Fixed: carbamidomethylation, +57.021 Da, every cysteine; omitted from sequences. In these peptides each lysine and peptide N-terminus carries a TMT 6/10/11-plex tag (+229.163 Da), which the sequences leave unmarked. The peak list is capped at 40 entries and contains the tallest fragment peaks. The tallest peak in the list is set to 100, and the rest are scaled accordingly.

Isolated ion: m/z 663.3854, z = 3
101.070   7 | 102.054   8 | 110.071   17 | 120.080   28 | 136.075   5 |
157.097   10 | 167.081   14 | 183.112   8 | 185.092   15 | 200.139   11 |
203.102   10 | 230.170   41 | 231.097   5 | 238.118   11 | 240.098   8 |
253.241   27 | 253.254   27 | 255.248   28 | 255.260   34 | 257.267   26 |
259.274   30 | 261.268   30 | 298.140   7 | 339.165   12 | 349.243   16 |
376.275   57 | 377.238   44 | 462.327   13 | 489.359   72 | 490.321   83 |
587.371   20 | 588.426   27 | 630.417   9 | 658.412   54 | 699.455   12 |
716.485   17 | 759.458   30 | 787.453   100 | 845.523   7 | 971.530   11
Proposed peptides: {"FLPAEPSATEQVLK": "99%"}
Elemental formula: C86[13C]8H152N18[15N]2O26
Calculated mass: 1987.1396 Da
Mass error: -2.6 ppm
Matched intensity: 72%
Cleavages seen: 11 of 13
From protein: Large ribosomal subunit protein mL43 (MGAL_10B021273, A0A8B6CZ87)
Observed mass: 1987.134 Da
Stretches of unproven order: P6-S7, A8-T9
Peak labels: {"y1": 376.28, "y2": 489.36, "y3": 588.43, "y4": 716.49, "y5": 845.52, "b1": 377.24, "b2": 490.32, "b3": 587.37, "b4": 658.41, "b5": 787.45, "b7": 971.53, "y4-NH3": 699.46, "a1": 349.24, "a2": 462.33, "a4": 630.42, "a5": 759.46, "int. PS-CO": 157.10, "int. PS-H2O": 167.08, "int. PS": 185.09, "int. TE-CO": 203.10, "int. TE": 231.10, "int. PAE": 298.14, "immonium Q": 101.07, "immonium E": 102.05, "immonium F": 120.08, "tag ion": 230.17}

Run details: Sample origin: Mytilus galloprovincialis. The sample: material: oocytes; multiplexed conditions: seawater control, DMSO 1.5 M, ethylene glycol 1.5 M, each cryoprotectant with flash freezing or monitored slow freezing; fraction: 5. Protease: trypsin. What were the spectra measured on? LTQ Orbitrap Elite.